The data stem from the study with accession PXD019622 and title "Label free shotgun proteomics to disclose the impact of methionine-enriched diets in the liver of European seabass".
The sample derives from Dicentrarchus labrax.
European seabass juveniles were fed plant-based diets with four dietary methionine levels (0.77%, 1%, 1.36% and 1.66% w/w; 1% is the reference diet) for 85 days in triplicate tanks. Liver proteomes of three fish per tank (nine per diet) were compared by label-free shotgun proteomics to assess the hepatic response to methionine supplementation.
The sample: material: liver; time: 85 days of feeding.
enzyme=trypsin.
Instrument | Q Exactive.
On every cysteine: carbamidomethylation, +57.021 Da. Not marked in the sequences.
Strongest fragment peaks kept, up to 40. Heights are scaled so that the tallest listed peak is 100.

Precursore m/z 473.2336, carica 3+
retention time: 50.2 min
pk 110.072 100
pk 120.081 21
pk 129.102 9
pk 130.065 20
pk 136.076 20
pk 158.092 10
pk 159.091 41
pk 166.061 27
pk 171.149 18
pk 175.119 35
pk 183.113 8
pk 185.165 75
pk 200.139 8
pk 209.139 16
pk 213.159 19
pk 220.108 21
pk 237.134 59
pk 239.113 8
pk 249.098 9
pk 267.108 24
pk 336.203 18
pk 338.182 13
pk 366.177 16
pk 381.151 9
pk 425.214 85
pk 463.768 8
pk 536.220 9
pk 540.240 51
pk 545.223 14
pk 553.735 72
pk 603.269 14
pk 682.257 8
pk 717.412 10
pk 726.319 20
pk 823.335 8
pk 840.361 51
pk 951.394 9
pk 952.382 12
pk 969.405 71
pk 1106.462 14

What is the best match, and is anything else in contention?
IVVHENWDSYR - 0.99

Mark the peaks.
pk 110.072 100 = imm. H
pk 120.081 21 = n/a
pk 129.102 9 = n/a
pk 130.065 20 = n/a
pk 136.076 20 = imm. Y
pk 158.092 10 = y1-NH3
pk 159.091 41 = imm. W
pk 166.061 27 = n/a
pk 171.149 18 = n/a
pk 175.119 35 = y1
pk 183.113 8 = n/a
pk 185.165 75 = a2
pk 200.139 8 = n/a
pk 209.139 16 = int. VH-CO
pk 213.159 19 = b2
pk 220.108 21 = n/a
pk 237.134 59 = int. VH
pk 239.113 8 = int. HE-CO
pk 249.098 9 = int. HE-H2O
pk 267.108 24 = int. HE
pk 336.203 18 = int. VVH
pk 338.182 13 = y2
pk 366.177 16 = int. VHE
pk 381.151 9 = int. HEN
pk 425.214 85 = y3
pk 463.768 8 = n/a
pk 536.220 9 = n/a
pk 540.240 51 = y4
pk 545.223 14 = y8-NH3^2+
pk 553.735 72 = y8^2+
pk 603.269 14 = y9^2+
pk 682.257 8 = n/a
pk 717.412 10 = n/a
pk 726.319 20 = y5
pk 823.335 8 = y6-NH3
pk 840.361 51 = y6
pk 951.394 9 = y7-H2O
pk 952.382 12 = y7-NH3
pk 969.405 71 = y7
pk 1106.462 14 = y8